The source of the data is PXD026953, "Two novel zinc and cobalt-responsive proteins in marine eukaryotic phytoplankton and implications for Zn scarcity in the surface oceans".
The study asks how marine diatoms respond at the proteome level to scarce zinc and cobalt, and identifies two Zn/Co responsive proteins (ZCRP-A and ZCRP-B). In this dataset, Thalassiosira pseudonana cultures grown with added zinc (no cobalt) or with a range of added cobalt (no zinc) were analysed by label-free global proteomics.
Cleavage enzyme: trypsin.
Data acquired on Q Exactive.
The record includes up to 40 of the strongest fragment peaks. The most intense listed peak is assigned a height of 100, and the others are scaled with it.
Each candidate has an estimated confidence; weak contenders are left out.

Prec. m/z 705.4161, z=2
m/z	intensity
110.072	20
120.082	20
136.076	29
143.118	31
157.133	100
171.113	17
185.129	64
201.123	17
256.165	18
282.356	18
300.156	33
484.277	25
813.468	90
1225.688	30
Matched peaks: y7 = 813.468, y11 = 1225.688, b2 +AI = 185.129, b3 +A = 256.165, b5 +DL = 484.277, a2 = 157.133, int IAD = 300.156
Best candidate: AIADLLPEIEVVK
Estimated confidence: 90%
Next best: -
Theoretical neutral mass: 1408.8177 Da; Explained intensity: 70%; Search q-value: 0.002; Observed mass: 1408.818 Da